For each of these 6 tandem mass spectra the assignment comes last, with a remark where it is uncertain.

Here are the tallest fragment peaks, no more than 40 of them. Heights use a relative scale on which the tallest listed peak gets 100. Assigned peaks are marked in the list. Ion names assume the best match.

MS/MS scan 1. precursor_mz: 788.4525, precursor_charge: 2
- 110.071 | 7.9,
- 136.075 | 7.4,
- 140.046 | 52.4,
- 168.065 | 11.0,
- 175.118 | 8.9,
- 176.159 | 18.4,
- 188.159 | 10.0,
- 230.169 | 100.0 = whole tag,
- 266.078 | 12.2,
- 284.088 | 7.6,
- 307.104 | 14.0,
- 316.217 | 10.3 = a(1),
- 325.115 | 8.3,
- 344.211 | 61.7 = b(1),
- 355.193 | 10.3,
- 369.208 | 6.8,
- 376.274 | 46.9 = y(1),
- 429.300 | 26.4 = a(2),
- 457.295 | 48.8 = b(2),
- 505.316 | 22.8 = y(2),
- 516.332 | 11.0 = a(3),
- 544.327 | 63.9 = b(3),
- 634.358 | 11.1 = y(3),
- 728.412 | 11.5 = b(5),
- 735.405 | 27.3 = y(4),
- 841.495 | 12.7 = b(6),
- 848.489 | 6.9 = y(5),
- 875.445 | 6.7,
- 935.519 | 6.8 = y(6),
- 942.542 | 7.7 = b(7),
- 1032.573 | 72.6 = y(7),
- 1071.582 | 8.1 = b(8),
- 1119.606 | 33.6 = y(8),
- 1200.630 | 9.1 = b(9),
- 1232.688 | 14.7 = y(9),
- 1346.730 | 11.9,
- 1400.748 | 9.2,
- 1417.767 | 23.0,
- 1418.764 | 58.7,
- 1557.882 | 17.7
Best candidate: [TMT6plex]-NLSPSITEEK[TMT6plex]
Match probability: 0.99
Close rivals: none found

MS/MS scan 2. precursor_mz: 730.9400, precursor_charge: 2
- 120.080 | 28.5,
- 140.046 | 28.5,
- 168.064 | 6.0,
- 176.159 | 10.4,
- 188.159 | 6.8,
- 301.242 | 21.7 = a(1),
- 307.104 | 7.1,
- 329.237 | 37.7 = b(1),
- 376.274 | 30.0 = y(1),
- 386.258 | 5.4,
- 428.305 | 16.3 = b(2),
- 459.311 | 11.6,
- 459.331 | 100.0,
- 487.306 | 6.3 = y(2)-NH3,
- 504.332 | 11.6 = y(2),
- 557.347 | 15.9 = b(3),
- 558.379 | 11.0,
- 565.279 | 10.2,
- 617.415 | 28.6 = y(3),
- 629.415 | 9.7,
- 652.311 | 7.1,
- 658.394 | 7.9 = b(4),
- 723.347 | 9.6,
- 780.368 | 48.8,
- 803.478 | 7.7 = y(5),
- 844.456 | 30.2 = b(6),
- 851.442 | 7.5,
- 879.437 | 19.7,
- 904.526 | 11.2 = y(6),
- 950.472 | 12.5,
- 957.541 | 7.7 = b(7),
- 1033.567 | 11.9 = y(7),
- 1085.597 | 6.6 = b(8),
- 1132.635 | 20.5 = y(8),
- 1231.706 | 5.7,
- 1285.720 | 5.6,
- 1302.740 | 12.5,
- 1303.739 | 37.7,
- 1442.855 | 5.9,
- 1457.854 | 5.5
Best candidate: [TMT6plex]-VVETADLQK[TMT6plex]
Match probability: 0.99
Close rivals: none found

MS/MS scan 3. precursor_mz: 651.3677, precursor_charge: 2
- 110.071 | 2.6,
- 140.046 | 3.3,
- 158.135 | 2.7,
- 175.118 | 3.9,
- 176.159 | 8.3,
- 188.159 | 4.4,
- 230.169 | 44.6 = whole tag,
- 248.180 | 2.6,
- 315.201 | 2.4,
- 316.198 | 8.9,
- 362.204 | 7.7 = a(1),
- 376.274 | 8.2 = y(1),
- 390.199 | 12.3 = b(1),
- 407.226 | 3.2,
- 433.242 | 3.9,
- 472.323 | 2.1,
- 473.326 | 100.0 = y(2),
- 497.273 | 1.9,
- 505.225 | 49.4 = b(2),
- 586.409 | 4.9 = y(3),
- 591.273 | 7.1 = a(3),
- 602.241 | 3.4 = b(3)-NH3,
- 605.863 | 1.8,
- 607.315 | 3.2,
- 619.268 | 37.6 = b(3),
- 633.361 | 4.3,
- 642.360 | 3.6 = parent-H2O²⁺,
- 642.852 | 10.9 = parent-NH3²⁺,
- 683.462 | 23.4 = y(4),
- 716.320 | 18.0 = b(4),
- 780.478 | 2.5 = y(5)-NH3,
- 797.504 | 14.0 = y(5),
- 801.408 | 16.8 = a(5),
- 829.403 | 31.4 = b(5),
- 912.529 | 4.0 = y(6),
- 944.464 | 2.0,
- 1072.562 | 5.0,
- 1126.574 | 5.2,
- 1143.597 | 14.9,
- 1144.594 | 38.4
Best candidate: [TMT6plex]-C[Carbamidomethyl]DNPLPK[TMT6plex]
Match probability: 0.99
Close rivals: none found

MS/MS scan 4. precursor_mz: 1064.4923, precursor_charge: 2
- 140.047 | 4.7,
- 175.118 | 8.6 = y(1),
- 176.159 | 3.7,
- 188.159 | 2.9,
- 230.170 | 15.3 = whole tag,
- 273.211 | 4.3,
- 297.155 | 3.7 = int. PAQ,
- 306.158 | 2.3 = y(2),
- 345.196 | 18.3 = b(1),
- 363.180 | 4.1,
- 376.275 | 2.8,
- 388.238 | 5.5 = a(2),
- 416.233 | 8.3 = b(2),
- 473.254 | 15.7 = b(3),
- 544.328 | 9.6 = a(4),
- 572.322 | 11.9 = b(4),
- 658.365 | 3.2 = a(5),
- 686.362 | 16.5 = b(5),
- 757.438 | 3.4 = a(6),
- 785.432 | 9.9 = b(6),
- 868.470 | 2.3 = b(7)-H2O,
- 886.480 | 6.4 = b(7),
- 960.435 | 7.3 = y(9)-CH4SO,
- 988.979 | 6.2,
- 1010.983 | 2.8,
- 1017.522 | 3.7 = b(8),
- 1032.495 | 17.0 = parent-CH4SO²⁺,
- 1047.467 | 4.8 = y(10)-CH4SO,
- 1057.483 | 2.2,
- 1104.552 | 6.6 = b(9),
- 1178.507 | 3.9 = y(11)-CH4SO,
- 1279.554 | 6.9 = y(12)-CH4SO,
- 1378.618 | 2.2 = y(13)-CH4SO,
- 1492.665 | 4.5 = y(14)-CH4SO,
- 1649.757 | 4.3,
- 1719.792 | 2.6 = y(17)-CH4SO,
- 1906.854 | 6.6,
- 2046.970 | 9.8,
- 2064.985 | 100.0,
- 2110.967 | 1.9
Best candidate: [TMT6plex]-DAGVNVTMSPAQM[Oxidation]GSMMR
Match probability: 0.55
Close rivals: [TMT6plex]-DAGVNVTMSPAQMGSM[Oxidation]MR (confidence 0.45)
Localization is not certain.

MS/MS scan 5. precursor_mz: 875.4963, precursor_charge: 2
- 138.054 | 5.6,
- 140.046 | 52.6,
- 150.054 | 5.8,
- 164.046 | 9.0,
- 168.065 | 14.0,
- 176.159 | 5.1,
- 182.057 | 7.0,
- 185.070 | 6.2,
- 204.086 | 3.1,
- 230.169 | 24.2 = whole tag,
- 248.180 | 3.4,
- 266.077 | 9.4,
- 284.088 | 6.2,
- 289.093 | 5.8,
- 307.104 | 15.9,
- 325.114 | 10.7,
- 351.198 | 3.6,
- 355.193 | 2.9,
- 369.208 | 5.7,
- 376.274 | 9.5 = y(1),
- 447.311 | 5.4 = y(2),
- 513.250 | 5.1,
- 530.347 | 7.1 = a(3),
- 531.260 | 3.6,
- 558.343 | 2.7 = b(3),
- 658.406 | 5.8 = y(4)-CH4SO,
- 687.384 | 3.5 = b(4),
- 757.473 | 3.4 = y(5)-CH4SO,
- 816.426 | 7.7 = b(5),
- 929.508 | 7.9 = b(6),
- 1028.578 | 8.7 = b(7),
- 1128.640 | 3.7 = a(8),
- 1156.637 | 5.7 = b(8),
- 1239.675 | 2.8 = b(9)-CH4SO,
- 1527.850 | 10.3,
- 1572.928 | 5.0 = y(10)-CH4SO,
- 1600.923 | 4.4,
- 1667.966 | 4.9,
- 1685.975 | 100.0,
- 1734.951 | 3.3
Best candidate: [Acetyl]-ASK[TMT6plex]EELVQM[Oxidation]AK[TMT6plex]
Match probability: 0.90
Close rivals: none found

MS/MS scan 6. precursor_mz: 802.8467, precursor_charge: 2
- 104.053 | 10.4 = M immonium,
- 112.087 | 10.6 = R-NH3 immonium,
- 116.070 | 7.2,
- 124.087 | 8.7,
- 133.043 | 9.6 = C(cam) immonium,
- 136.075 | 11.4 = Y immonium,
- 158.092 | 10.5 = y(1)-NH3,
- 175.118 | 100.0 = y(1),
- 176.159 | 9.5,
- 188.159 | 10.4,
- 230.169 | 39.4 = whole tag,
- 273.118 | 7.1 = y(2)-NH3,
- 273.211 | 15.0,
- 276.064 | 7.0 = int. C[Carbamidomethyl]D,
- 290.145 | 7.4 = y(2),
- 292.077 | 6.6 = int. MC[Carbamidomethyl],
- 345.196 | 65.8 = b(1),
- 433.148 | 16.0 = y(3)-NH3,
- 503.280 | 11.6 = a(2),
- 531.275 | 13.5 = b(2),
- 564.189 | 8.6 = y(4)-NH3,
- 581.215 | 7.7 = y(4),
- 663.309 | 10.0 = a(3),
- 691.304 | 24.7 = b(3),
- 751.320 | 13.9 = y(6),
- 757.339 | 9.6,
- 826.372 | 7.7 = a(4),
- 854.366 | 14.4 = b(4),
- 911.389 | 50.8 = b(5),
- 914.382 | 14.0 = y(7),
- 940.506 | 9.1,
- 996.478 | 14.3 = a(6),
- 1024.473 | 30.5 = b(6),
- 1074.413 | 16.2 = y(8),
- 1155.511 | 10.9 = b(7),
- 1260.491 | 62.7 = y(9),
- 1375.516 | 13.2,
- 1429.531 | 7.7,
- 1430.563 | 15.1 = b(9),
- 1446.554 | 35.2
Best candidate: [TMT6plex]-DWC[Carbamidomethyl]YGIMC[Carbamidomethyl]DR
Match probability: 0.99
Close rivals: none found

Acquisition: Organism: Nematostella vectensis. Protease used: trypsin. The instrument in this experiment was Q Exactive.